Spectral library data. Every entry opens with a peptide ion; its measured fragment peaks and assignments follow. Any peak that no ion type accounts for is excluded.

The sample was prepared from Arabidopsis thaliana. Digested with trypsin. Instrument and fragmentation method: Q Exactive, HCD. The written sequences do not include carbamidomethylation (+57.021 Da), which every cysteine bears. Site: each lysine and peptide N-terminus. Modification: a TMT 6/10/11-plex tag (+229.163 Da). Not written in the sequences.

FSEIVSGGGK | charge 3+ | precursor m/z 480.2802
  (115.0500 3) internal GG
  (117.0657 3) internal SG-CO
  (120.0802 1) imm F
  (145.0605 8) internal SG
  (159.1119 2) internal VS-CO
  (169.0962 2) internal VS-H2O
  (187.1070 2) internal VS
  (202.0819 2) internal SGG
  (217.1516 4) y2²⁺
  (230.1697 16) cleaved tag
  (245.6617 3) y3²⁺
  (308.6837 1) y5-H2O²⁺
  (349.2424 2) a1
  (376.2751 19) y1
  (377.2344 5) b1
  (433.2961 21) y2
  (446.2589 1) b2-H2O
  (464.2684 8) b2
  (490.3176 31) y3
  (547.3396 34) y4
  (565.3168 15) a3
  (575.3036 4) b3-H2O
  (593.3126 100) b3
  (616.3591 4) y5-H2O
  (634.3715 48) y5
  (678.4018 13) a4
  (706.3965 63) b4
  (777.4707 2) a5
  (805.4674 10) b5
Certainty: 99%

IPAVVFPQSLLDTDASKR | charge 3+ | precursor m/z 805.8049
  (120.0806 19) imm F
  (169.0969 22) internal PA
  (175.1190 17) y1
  (226.1179 11) internal PQ
  (230.1698 100) cleaved tag
  (268.1647 40) internal PAV
  (295.1407 10) internal PQS-H2O
  (313.1504 7) internal PQS
  (315.2586 77) a1
  (343.2537 100) b1
  (345.7267 26) y4²⁺
  (367.2331 24) internal PAVV
  (453.7637 31) y6²⁺
  (511.3473 12) b3
  (514.3043 10) internal PAVVF
  (610.4117 31) b4
  (690.4449 25) y4
  (709.4788 40) b5
  (780.4329 49) y12²⁺
  (853.9651 30) y13²⁺
  (856.5513 41) b6
  (903.5082 16) y14²⁺
  (906.5233 27) y6
  (1021.5552 20) y7
  (1037.0789 77) y17²⁺
  (1134.6296 19) y8
  (1247.7203 13) y9
  (1334.7563 13) y10
  (1559.8525 43) y12
  (1706.9242 6) y13
  (1707.9315 7) b14-H2O
Certainty: 99%

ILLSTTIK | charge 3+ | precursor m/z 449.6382
  (230.1697 26) cleaved tag
  (315.2585 13) a1
  (343.2534 44) b1
  (359.2504 2) y1-NH3
  (376.2748 100) y1
  (428.3421 6) a2
  (456.3376 83) b2
  (489.3590 55) y2
  (541.4285 5) a3
  (569.4218 45) b3
  (572.3955 2) y3-H2O
  (590.4070 23) y3
  (628.4576 2) a4
  (638.4432 22) b4-H2O
  (656.4536 20) b4
  (691.4553 3) y4
  (729.5078 2) a5
  (739.4905 15) b5-H2O
  (757.5024 5) b5
  (840.5361 6) b6-H2O
  (858.5421 2) b6
Certainty: 99%

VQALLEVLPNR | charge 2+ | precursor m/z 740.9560
  (158.0919 4) y1-NH3
  (175.1186 36) y1
  (212.1024 12) internal PN
  (227.1753 11) internal LL
  (230.1697 90) cleaved tag
  (243.1332 6) internal LE
  (272.1346 13) y2-NH3
  (301.2429 42) a1
  (329.2376 58) b1
  (369.1868 58) y3-NH3
  (386.2141 33) y3
  (429.3023 5) a2
  (457.2966 39) b2
  (482.2702 8) y4-NH3
  (499.2963 13) y4
  (500.3361 8) a3
  (528.3328 39) b3
  (598.3660 39) y5
  (641.4181 49) b4
  (727.4062 18) y6
  (731.9485 11) p-H2O²⁺
  (732.4470 30) p-NH3²⁺
  (754.5005 40) b5
  (840.4941 27) y7
  (855.5467 7) a6
  (883.5431 100) b6
  (953.5759 28) y8
  (982.6104 73) b7
  (1024.6136 40) y9
  (1067.7041 5) a8
  (1095.6951 35) b8
  (1134.6644 6) y10-H2O
  (1135.6528 14) y10-NH3
  (1152.6707 82) y10
Certainty: 99%